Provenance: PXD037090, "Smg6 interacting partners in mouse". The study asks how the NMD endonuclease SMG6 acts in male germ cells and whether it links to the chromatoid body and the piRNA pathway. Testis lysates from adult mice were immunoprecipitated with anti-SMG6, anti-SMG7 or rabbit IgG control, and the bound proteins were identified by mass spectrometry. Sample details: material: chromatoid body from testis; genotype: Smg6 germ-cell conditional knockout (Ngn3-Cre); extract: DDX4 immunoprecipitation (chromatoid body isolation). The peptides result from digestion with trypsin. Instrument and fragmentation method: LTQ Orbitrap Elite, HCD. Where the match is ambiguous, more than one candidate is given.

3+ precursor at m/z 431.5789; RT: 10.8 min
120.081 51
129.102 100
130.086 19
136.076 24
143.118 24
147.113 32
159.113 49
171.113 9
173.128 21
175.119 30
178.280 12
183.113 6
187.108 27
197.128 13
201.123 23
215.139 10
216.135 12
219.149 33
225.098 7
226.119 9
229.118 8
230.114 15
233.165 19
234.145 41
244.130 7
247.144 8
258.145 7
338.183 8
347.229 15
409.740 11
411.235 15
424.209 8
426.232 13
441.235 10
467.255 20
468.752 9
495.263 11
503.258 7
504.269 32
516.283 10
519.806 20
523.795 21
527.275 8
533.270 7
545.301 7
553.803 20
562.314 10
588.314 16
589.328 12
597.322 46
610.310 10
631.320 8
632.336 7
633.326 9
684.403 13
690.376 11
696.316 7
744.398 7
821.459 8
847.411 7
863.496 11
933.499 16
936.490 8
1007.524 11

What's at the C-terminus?
It is lysine (K).

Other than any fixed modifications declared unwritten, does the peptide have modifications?
Negative.

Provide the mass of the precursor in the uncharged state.
The calculation (m/z − 1.00728) × 3 returns 1291.715 Da.

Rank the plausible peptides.
VFIDKQTNLSK, confident, 99%

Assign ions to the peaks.
* 129.102 = y1-H2O
* 120.081 = imm. F
* 234.145 = y2
* 219.149 = a2
* 147.113 = y1
* 523.795 = y9²⁺
* 467.255 = y8²⁺
* 130.086 = y1-NH3
* 933.499 = y8
* 347.229 = y3
* 216.135 = y2-H2O
* 690.376 = y6
* 409.740 = y7²⁺
* 562.314 = y5
* 247.144 = b2

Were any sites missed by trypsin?
Number missed: 1, directly after K5.

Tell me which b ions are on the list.
b2.

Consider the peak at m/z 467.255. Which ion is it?
The ion y8²⁺ gives the peak at m/z 467.255; it corresponds to the last 8 residues (DKQTNLSK), charge 2+.

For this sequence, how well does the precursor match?
The error is +1.0 ppm, given a calculated m/z of 431.5785.